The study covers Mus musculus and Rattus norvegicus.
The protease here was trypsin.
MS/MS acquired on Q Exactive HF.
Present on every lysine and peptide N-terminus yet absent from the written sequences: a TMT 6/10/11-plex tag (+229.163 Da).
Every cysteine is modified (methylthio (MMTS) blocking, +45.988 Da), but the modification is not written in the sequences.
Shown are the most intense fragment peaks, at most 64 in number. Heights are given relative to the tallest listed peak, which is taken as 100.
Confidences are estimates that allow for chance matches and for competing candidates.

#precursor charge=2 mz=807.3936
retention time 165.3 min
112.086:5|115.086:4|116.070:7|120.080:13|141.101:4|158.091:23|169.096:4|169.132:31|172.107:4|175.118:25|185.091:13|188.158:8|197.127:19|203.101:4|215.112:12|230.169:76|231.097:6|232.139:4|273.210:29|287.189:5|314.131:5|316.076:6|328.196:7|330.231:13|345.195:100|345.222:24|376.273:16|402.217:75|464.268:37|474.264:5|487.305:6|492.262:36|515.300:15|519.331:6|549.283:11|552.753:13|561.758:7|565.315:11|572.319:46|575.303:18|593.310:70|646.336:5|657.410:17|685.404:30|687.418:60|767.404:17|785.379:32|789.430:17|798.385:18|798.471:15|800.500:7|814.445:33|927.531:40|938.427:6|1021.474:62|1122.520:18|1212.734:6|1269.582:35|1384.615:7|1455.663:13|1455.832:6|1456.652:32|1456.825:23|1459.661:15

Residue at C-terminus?
Arginine [R].

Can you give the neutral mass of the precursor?
First m/z − 1.00728, then × 2: 1612.773 Da.

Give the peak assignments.
175.118 (y1) | 232.139 (y2) | 345.222 (y3) | 474.264 (y4) | 1021.474 (y9) | 1122.520 (y10) | 345.195 (b1) | 492.262 (b2) | 593.310 (b3) | 789.430 (b5) | 938.427 (b6) | 158.091 (y1-NH3) | 215.112 (y2-NH3) | 328.196 (y3-NH3) | 575.303 (b3-H2O) | 464.268 (a2) | 565.315 (a3) | 798.385 (precursor-H2O^2) | 169.132 (int. PV-CO) | 185.091 (int. TT-H2O) | 197.127 (int. PV) | 203.101 (int. TT) | 231.097 (int. TE) | 112.086 (immonium R-NH3) | 120.080 (immonium F) | 230.169 (tag ion)

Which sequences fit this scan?
DFTPVCTTELGR
P(correct): 99%
Runners-up: -